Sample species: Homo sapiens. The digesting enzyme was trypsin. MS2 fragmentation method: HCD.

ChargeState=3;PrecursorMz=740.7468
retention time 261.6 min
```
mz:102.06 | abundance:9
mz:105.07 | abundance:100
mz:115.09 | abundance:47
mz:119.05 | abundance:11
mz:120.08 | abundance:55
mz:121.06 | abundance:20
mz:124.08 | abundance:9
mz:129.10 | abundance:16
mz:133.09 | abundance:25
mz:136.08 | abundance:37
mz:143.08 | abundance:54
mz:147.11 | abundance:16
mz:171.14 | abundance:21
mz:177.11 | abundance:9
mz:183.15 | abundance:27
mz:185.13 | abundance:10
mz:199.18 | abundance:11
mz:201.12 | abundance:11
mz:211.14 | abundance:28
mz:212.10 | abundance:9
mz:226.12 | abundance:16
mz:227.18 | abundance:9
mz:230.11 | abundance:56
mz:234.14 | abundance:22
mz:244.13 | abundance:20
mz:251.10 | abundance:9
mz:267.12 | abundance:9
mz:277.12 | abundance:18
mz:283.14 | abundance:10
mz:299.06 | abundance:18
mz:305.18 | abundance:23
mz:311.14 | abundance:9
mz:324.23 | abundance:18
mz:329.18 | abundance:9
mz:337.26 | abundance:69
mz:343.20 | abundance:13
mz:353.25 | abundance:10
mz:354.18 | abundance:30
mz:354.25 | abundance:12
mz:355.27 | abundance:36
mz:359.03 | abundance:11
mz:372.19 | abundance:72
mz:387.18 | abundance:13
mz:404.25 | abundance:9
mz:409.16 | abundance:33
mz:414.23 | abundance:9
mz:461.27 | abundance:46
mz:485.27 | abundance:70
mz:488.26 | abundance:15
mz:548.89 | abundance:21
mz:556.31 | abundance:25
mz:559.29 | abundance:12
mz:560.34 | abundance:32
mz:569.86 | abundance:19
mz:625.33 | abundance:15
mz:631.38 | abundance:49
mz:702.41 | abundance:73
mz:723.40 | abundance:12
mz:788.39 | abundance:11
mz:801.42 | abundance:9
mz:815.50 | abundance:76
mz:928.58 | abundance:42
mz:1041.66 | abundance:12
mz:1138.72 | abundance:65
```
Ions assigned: [(102.06, "immonium E"), (115.09, "a1"), (120.08, "immonium F"), (129.10, "y1-18"), (136.08, "immonium Y"), (143.08, "b1"), (147.11, "y1"), (183.15, "int. PL-28"), (185.13, "int. LA"), (199.18, "int. LI-28"), (211.14, "int. PL"), (212.10, "int. TQ-18"), (226.12, "b2-18"), (227.18, "int. LI"), (230.11, "int. TQ"), (234.14, "y2"), (244.13, "b2"), (251.10, "int. SY"), (277.12, "int. FE"), (283.14, "int. YF-28"), (305.18, "y3"), (311.14, "int. YF"), (324.23, "int. PLI"), (343.20, "y8-17(2+)"), (354.18, "b3-18"), (372.19, "b3"), (404.25, "y4"), (414.23, "int. TQLA"), (461.27, "y5"), (485.27, "b4"), (556.31, "b5"), (560.34, "y6"), (569.86, "y12(2+)"), (625.33, "b6-18"), (631.38, "y7"), (702.41, "y8"), (788.39, "b7-18"), (815.50, "y9"), (928.58, "y10"), (1041.66, "y11"), (1138.72, "y12")]
Match: (carb)-VTQLASYFEPLILAAVGVASK (prob. 0.99)
PTMs: carbamylation on the N-terminus; Monoisotopic mass: 2219.2202 Da; Error: -0.7 ppm; Intensity explained: 71%; Bonds covered: 17 of 20; Precursor neutral mass: 2219.219 Da; Order not shown by the fragments: S6-E9